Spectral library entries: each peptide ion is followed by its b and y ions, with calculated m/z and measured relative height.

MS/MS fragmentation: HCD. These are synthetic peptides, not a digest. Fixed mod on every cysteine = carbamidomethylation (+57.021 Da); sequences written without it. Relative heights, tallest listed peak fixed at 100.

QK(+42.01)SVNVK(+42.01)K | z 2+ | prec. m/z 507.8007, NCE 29
147.113,23(y1)  299.171,2(b2)  315.203,3(y5²⁺)  317.218,30(y2)  386.203,7(b3)
416.287,9(y3)  485.272,3(b4)  530.330,21(y4)  599.315,3(b5)  629.398,27(y5)
716.430,100(y6)  868.489,5(b7)

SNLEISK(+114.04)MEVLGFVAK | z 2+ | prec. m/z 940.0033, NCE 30
147.113,12(y1)  202.082,70(b2)  218.150,32(y2)  315.166,53(b3)  317.218,22(y3)
444.209,73(b4)  521.308,46(y5)  557.293,16(b5)  634.392,31(y6)  733.461,19(y7)
782.924,16(y13²⁺)  839.466,21(y14²⁺)  862.503,32(y8)  993.544,62(y9)  1235.682,27(y10)
1322.714,100(y11)  1435.798,42(y12)  1564.840,19(y13)

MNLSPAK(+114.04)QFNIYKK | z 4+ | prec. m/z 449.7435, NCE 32
147.113,52(y1)  246.091,74(b2)  275.208,45(y2)  314.180,6(y7³⁺)  359.175,26(b3)
406.737,11(y6²⁺)  438.271,64(y3)  446.207,23(b4)  450.922,18(y10³⁺)  470.766,5(y7²⁺)
551.355,34(y4)  591.835,31(y8²⁺)  627.354,26(y9²⁺)  665.398,33(y5)  675.880,100(y10²⁺)
719.396,49(y11²⁺)  812.466,34(y6)  940.525,34(y7)  1182.663,9(y8)  1253.700,8(y9)